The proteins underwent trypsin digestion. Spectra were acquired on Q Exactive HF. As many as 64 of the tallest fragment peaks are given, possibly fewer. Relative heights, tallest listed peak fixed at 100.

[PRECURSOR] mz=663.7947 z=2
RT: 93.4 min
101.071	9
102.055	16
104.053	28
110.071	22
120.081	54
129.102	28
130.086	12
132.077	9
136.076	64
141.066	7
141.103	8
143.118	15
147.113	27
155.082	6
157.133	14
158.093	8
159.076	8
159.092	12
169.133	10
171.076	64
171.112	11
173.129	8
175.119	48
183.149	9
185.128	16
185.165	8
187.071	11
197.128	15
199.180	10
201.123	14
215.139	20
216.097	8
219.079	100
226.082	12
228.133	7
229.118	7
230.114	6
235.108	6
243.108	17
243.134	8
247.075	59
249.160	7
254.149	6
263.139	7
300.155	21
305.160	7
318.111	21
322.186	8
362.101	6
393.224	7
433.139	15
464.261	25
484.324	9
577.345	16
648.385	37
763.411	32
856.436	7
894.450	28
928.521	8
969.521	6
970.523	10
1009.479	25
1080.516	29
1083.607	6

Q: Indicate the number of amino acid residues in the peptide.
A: It contains 12 residues.

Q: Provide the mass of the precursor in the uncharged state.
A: In daltons, 1325.575, from (m/z − 1.00728) × 2.

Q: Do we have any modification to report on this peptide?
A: No modifications to list.

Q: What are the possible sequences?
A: {"DMADMDAIAAFR": "very high"}

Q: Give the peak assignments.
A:
104.05  M immonium
120.08  F immonium
157.13  internal AI-CO
158.09  y1-NH3
159.08  internal AD-CO
175.12  y1
185.13  internal AI
187.07  internal AD
219.08  a2
247.08  b2
300.16  internal DAI
305.16  y2-NH3
318.11  b3
322.19  y2
362.10  internal DMD
393.22  y3
433.14  b4
464.26  y4
577.35  y5
648.39  y6
763.41  y7
894.45  y8
1009.48  y9
1080.52  y10

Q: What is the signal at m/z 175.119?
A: The peak at m/z 175.119 is y1: the last residue (R), charge 1+.

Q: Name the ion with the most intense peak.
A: m/z 219.079, ion a2, the first 2 residues (DM), charge 1+, minus CO.

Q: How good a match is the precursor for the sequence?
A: The deviation from the calculated m/z of 663.7945 is +0.3 ppm.

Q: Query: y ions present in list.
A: y1, y2, y3, y4, y5, y6, y7, y8, y9 and y10.